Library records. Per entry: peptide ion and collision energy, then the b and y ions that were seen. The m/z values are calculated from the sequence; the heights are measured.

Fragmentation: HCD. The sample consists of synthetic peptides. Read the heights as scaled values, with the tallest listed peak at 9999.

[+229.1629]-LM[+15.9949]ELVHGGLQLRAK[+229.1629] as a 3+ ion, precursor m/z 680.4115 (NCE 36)
302.2106/526 y3^2,
343.2543/6313 b1,
358.7527/526 y4^2,
376.2757/4736 y1,
422.7820/351 y5^2,
447.3128/3332 y2,
484.7755/1404 b6^2,
490.2897/877 b2,
507.8347/526 y7^2,
513.2862/877 b7^2,
536.3455/2807 y8^2,
541.7969/1404 b8^2,
603.4139/526 y3,
604.8749/9999 y9^2,
619.3323/1578 b3,
654.4091/4736 y10^2,
662.3682/1404 b10^2,
710.9511/4912 y11^2,
716.4980/526 y4,
718.9103/702 b11^2,
732.4163/2280 b4,
775.4724/5263 y12^2,
831.4847/4736 b5,
832.4794/2807 b13^2,
844.5566/702 y5,
848.9901/1578 y13^2,
968.5436/1228 b6,
1014.6621/1404 y7,
1071.6836/5966 y8,
1208.7426/4912 y9,
1307.8109/1053 y10,
1663.9515/526 b13

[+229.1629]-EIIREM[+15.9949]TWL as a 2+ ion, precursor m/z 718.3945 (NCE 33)
132.1019/800 y1,
318.1812/5698 y2,
359.2128/9398 b1,
371.2447/2800 b4^2,
419.2289/1000 y3,
435.7660/4399 b5^2,
472.2969/5000 b2,
509.2837/1999 b6^2,
559.8075/5800 b7^2,
585.3809/4899 b3,
652.8472/9999 b8^2,
741.4821/900 b4,
851.4080/1000 y6,
870.5247/700 b5,
964.4921/1700 y7,
1077.5762/2300 y8,
1118.6077/1000 b7

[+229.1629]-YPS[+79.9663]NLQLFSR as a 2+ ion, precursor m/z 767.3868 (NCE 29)
175.1190/1100 y1,
262.1510/400 y2,
393.2336/9999 b1,
409.2194/500 y3,
522.3035/700 y4,
571.2737/200 y9^2,
650.3621/700 y5,
763.4461/400 y6,
877.4890/1500 y7,
884.4117/200 b5,
1012.4702/300 b6,
1125.5543/200 b7,
1141.5402/700 y9

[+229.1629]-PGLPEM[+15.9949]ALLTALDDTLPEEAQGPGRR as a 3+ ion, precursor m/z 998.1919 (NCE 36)
175.1190/1899 y1,
271.6615/200 y5^2,
335.6908/200 y6^2,
371.2094/2600 y7^2,
384.2444/2099 b2,
485.2943/300 y4,
497.3285/6401 b3,
542.3157/500 y5,
548.7783/3200 y10^2,
605.3204/1100 y11^2,
655.8442/9999 y12^2,
670.3743/200 y6,
713.3577/6498 y13^2,
723.4238/1300 b5,
741.4114/700 y7,
770.8712/400 y14^2,
827.4132/300 y15^2,
862.9318/900 y16^2,
870.4592/900 b6,
913.4556/600 y17^2,
941.4964/1800 b7,
969.9976/400 y18^2,
999.4966/200 y9,
1026.5397/400 y19^2,
1054.5804/1300 b8,
1062.0608/700 y20^2,
1096.5494/2099 y10,
1135.5759/100 y21^2,
1167.6646/700 b9,
1209.6334/300 y11,
1248.6235/900 y23^2,
1268.7122/400 b10,
1310.6812/1200 y12,
1339.7493/200 b11,
1409.7284/500 b25^2,
1425.7081/1000 y13,
1452.8334/100 b12,
1540.7350/200 y14,
1567.8604/300 b13,
1653.8191/100 y15,
1682.8872/300 b14

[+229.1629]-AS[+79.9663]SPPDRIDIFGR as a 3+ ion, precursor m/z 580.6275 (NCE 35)
175.1190/3000 y1,
232.1404/600 y2,
301.2073/1700 b1,
379.2088/1100 y3,
438.7561/9999 y7^2,
468.2057/1000 b2,
492.2929/7797 y4,
496.2696/300 y8^2,
510.7393/800 b7^2,
544.7960/1100 y9^2,
555.2377/900 b3,
593.3224/7997 y10^2,
607.3198/2800 y5,
624.7948/2500 b9^2,
636.8384/5898 y11^2,
681.3368/600 b10^2,
720.4039/1700 y6,
754.8710/200 b11^2,
783.3818/400 b12^2,
864.3702/600 b6

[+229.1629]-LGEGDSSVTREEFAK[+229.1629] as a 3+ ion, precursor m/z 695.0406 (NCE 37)
343.2543/3601 b1,
376.2757/4399 y1,
400.2757/1200 b2,
447.3128/4199 y2,
504.7874/400 y6^2,
529.3184/2500 b3,
555.3113/500 y7^2,
586.3398/800 b4,
594.3813/4199 y3,
604.8455/300 y8^2,
616.3276/1000 b10^2,
648.3615/500 y9^2,
680.8489/500 b11^2,
691.8775/9999 y10^2,
701.3668/8100 b5,
723.4238/2600 y4,
745.3702/1400 b12^2,
749.3910/300 y11^2,
777.9017/1600 y12^2,
788.3987/1500 b6,
818.9044/500 b13^2,
842.4230/400 y13^2,
852.4664/2800 y5,
854.4230/700 b14^2,
870.9337/3401 y14^2,
875.4308/3200 b7,
974.4992/1700 b8,
1075.5469/700 b9,
1382.7477/100 y10

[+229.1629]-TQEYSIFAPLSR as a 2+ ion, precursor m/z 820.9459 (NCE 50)
175.1190/7001 y1,
262.1510/1600 y2,
331.2179/5097 b1,
375.2350/200 y3,
459.2765/5097 b2,
472.2878/2300 y4,
543.3250/1000 y5,
588.3190/9999 b3,
690.3933/500 y6,
751.3824/5600 b4,
803.4774/200 y7,
838.4144/7001 b5,
890.5094/300 y8,
951.4985/1000 b6,
1053.5728/400 y9,
1098.5669/200 b7

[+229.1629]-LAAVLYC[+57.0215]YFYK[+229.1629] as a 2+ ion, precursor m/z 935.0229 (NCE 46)
343.2543/6201 b1,
376.2757/2099 y1,
414.2914/8398 b2,
485.3285/9999 b3,
539.3391/1500 y2,
584.3969/5000 b4,
686.4075/600 y3,
697.4810/2500 b5,
849.4708/300 y4,
860.5443/600 b6,
1009.5015/200 y5,
1020.5750/200 b7,
1172.5648/100 y6

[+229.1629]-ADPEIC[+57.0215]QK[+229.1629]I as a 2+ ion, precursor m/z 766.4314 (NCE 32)
301.2073/1000 b1,
416.2343/9999 b2,
489.3598/500 y2,
558.8179/200 y7^2,
617.4184/400 y3,
642.3297/700 b4,
700.8840/1400 b8^2,
755.4137/600 b5,
777.4490/1000 y4,
890.5331/500 y5,
915.4443/200 b6,
1043.5029/100 b7,
1116.6284/5097 y7,
1231.6554/500 y8

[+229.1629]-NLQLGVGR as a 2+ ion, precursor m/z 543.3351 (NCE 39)
175.1190/8300 y1,
232.1404/1800 y2,
315.1901/200 y6^2,
331.2088/600 y3,
344.2131/7997 b1,
388.2303/2800 y4,
457.2972/4799 b2,
501.3144/2400 y5,
585.3558/9999 b3,
629.3729/1899 y6,
698.4398/2400 b4,
742.4570/2500 y7,
755.4613/6699 b5,
854.5297/1400 b6,
911.5512/1500 b7

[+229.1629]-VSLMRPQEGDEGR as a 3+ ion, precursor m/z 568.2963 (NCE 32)
175.1190/1000 y1,
232.1404/3401 y2,
329.2386/700 b1,
361.1830/4899 y3,
408.7518/1999 b5^2,
416.2707/400 b2,
444.1963/1100 y8^2,
521.3074/200 b7^2,
529.3547/1300 b3,
533.2314/800 y5,
585.8287/900 b8^2,
614.3395/300 b9^2,
644.3091/200 y11^2,
660.3952/600 b4,
662.2740/600 y6,
671.8530/9999 b10^2,
687.8251/1600 y12^2,
736.3743/4799 b11^2,
764.8850/1899 b12^2,
790.3326/200 y7,
887.3854/2300 y8

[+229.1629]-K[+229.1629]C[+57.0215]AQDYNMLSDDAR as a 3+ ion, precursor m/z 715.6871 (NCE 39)
175.1190/1899 y1,
246.1561/9999 y2,
294.2177/300 b1^2,
361.1830/1800 y3,
374.2330/700 b2^2,
409.7516/700 b3^2,
473.7809/900 b4^2,
476.2100/200 y4,
531.2943/7201 b5^2,
563.2420/700 y5,
587.4281/300 b1,
612.8260/1400 b6^2,
669.8475/5000 b7^2,
676.3260/700 y6,
735.3677/1300 b8^2,
791.9097/300 b9^2,
807.3665/400 y7,
818.4958/100 b3,
892.9392/200 b11^2,
921.4095/500 y8,
950.4527/600 b12^2,
985.9713/200 b13^2,
1061.5814/300 b5,
1084.4728/800 y9,
1199.4998/200 y10,
1338.6876/100 b7

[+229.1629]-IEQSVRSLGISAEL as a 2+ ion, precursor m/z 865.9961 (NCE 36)
132.1019/500 y1,
261.1445/1000 y2,
343.2543/5000 b1,
472.2969/3999 b2,
515.2982/1000 b7^2,
571.8402/1000 b8^2,
600.3555/3999 b3,
656.8929/3000 b10^2,
687.3875/1500 b4,
700.4089/4499 b11^2,
735.9275/3501 b12^2,
786.4559/7001 b5,
800.4488/9999 b13^2,
942.5570/500 b6,
945.5364/500 y9,
1044.6047/500 y10,
1131.6368/1500 y11,
1199.6946/500 b9,
1259.6954/1999 y12,
1388.7380/3999 y13